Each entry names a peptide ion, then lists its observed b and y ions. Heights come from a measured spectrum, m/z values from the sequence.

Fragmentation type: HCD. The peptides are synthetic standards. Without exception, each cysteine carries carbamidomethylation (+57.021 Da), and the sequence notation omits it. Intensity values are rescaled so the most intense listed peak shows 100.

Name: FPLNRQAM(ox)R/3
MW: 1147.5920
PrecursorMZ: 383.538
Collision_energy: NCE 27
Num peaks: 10
175.119 8 y1
245.128 4 b2
322.154 1 y2
339.179 2 y5++
393.191 1 y3
396.201 21 y6++
452.743 64 y7++
472.255 2 b4
501.269 100 y8++
521.250 2 y4

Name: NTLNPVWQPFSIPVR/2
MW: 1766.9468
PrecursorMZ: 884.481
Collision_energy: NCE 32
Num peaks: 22
175.119 5 y1
216.098 28 b2
329.182 14 b3
371.240 24 y3
408.242 1 y7++
443.225 9 b4
484.324 4 y4
540.278 3 b5
565.311 1 y9++
571.356 4 y5
639.346 3 b6
663.372 8 y11++
718.425 3 y6
815.477 71 y7
825.425 2 b7
943.536 32 y8
953.484 3 b8
1129.615 48 y9
1228.684 8 y10
1325.736 100 y11
1439.779 25 y12
1552.863 3 y13

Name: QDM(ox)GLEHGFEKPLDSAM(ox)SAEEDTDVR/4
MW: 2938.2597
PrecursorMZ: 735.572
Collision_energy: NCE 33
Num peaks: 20
175.119 22 y1
195.111 2 y3++
244.093 18 b2
274.187 100 y2
389.214 8 y3
391.128 6 b3
490.262 28 y4
605.289 38 y5
734.332 45 y6
807.367 5 b14++
850.387 4 y23+++
850.883 5 b15++
863.374 59 y7
886.401 15 b16++
890.407 4 y16++
934.411 17 y8
1003.435 8 b18++
1021.443 23 y9
1160.468 8 b10
1288.563 6 b11

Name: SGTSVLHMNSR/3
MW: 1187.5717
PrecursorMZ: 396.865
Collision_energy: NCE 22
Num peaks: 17
145.061 26 b2
175.119 2 y1
246.108 7 b3
254.121 1 y4++
262.151 2 y2
322.650 29 y5++
376.194 17 y3
379.192 36 y6++
428.727 30 y7++
472.243 98 y8++
507.234 36 y4
522.766 100 y9++
551.277 65 y10++
644.293 30 y5
757.377 17 y6
856.446 3 y7
943.478 1 y8

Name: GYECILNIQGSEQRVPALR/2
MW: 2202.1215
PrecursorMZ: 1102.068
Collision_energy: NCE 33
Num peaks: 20
175.119 100 y1
221.092 19 b2
288.203 5 y2
350.135 12 b3
456.293 94 y4
510.165 26 b4
555.361 23 y5
620.841 5 y11++
623.249 26 b5
677.383 14 y12++
734.405 12 y13++
736.333 18 b6
790.947 9 y14++
839.521 40 y7
847.489 14 y15++
850.376 5 b7
927.504 53 y16++
963.460 16 b8
992.026 5 y17++
1112.617 13 y10

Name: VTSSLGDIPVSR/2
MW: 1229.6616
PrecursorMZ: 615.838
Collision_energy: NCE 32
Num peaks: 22
175.119 5 y1
201.123 34 b2
262.151 4 y2
288.155 2 b3
361.219 3 y3
375.187 3 b4
428.748 2 y8++
458.272 64 y4
472.264 1 y9++
488.271 2 b5
515.780 1 y10++
545.293 1 b6
571.356 68 y5
660.320 2 b7
686.383 19 y6
743.405 100 y7
773.404 1 b8
856.489 25 y8
870.457 1 b9
943.521 22 y9
1030.553 50 y10
1131.600 8 y11

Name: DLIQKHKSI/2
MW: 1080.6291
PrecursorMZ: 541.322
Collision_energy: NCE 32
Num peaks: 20
110.071 7 immonium H
132.102 8 y1
219.134 38 y2
229.118 100 b2
342.202 23 b3
347.229 32 y3
370.724 17 y6++
427.266 58 y7++
432.259 74 b7++
470.261 5 b4
475.775 46 b8++
483.808 28 y8++
484.288 56 y4
598.356 3 b5
612.383 44 y5
735.415 3 b6
740.441 60 y6
853.525 51 y7
863.510 17 b7
950.542 3 b8

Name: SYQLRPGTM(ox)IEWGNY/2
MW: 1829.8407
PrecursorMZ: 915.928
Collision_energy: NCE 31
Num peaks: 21
182.081 12 y1
251.103 18 b2
296.124 23 y2
353.146 10 y3
379.161 22 b3
492.245 5 b4
525.755 9 b9++
539.225 11 y4
646.819 11 b11++
648.346 100 b5
739.858 12 b12++
768.369 27 b13++
825.391 6 b14++
903.468 6 b8
1050.504 18 b9
1163.588 19 b10
1183.509 7 y10
1292.630 76 b11
1339.610 7 y11
1478.710 13 b12
1535.731 9 b13

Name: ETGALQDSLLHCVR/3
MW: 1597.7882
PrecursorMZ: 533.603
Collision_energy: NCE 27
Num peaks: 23
175.119 4 y1
231.098 6 b2
274.187 2 y2
286.142 4 y4++
288.119 2 b3
342.684 4 y5++
359.156 2 b4
399.226 2 y6++
434.218 10 y3
442.742 13 y7++
472.240 1 b5
500.256 50 y8++
564.285 79 y9++
571.277 24 y4
620.827 100 y10++
656.346 12 y11++
684.361 13 y5
684.856 62 y12++
735.380 7 y13++
797.445 4 y6
884.477 7 y7
999.504 10 y8
1127.563 2 y9

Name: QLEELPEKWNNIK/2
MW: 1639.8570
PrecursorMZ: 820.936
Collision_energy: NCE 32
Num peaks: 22
147.113 10 y1
242.150 20 b2
260.197 5 y2
371.193 16 b3
374.240 5 y3
488.283 9 y4
500.235 19 b4
514.780 11 y8++
571.322 5 y9++
577.298 2 b9++
613.319 6 b5
635.843 3 y10++
674.362 11 y5
700.364 7 y11++
756.906 3 y12++
802.457 11 y6
931.500 3 y7
1028.552 100 y8
1141.636 17 y9
1270.679 14 y10
1381.675 4 b11
1399.722 15 y11